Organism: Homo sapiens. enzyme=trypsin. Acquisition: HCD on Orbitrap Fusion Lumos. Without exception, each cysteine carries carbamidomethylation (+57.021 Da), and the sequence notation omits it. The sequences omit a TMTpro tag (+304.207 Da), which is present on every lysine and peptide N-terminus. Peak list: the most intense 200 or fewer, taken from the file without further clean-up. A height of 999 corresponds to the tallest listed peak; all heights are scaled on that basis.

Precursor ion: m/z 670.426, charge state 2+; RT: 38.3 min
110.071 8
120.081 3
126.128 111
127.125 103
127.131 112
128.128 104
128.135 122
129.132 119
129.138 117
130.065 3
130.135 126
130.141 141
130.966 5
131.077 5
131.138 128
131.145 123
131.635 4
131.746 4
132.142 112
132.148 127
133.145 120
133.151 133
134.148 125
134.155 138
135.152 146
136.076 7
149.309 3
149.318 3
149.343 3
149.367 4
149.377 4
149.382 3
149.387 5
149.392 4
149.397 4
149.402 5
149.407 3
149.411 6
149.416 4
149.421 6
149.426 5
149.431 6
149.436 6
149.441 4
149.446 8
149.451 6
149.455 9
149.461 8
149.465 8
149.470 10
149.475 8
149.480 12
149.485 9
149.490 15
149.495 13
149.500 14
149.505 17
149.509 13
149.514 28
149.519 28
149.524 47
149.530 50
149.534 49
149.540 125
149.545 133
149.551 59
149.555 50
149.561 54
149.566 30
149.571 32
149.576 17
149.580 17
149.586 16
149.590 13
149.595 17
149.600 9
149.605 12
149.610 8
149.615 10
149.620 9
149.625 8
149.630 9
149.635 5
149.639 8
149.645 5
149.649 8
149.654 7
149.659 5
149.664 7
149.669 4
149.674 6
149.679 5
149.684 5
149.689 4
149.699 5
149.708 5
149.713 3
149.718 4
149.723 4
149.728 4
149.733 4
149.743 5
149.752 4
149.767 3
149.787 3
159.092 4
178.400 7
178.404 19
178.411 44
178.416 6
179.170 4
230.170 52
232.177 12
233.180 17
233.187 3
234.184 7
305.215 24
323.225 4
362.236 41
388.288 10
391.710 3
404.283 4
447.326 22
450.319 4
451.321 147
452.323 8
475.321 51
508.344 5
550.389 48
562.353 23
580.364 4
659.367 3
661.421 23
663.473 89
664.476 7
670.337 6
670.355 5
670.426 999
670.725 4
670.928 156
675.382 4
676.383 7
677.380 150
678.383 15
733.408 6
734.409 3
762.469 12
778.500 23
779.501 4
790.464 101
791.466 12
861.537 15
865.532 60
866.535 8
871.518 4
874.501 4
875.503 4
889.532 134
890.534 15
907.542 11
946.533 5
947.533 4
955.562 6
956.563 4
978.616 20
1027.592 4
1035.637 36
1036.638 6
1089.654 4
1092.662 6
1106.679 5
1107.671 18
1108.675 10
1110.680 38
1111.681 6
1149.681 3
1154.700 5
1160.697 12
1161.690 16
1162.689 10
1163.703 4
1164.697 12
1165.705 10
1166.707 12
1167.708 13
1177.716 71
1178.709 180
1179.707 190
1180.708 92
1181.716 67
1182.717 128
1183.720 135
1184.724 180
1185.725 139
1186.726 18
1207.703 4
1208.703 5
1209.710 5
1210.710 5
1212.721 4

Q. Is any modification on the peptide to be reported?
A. No modifications to list.

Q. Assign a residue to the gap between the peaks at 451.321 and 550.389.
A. The residue mass of valine (V) is 99.068, which matches the gap of 99.068.

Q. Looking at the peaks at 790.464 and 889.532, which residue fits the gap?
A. Taking the difference yields 99.068, in agreement with valine (V), residue mass 99.068.

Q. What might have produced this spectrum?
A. GISDLVK
ID confidence: near certain, 99%

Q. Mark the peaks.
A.
451.321  y1
550.389  y2
663.473  y3
778.500  y4
865.532  y5
978.616  y6
362.236  b1
475.321  b2
562.353  b3
677.380  b4
790.464  b5
889.532  b6
659.367  b4-H2O
871.518  b6-H2O
447.326  a2
762.469  a5
861.537  a6
661.421  precursor-H2O 2+
670.426  precursor 2+
305.215  tag ion
126.128  tag reporter
127.125  tag reporter
127.131  tag reporter
128.128  tag reporter
128.135  tag reporter
129.132  tag reporter
129.138  tag reporter
130.135  tag reporter
130.141  tag reporter
131.138  tag reporter
131.145  tag reporter
132.142  tag reporter
132.148  tag reporter
133.145  tag reporter
133.151  tag reporter
134.148  tag reporter
134.155  tag reporter
135.152  tag reporter
452.323  y1 M+1
664.476  y3 M+1
670.928  precursor 2+ M+1
678.383  b4 M+1
779.501  y4 M+1
791.466  b5 M+1
866.535  y5 M+1
890.534  b6 M+1

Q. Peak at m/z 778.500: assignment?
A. The ion y4 gives the peak at m/z 778.500; it corresponds to the last 4 residues (DLVK), charge 1+.

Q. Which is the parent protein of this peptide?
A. L-lactate dehydrogenase A chain (LDHA, P00338), residues 299 to 305.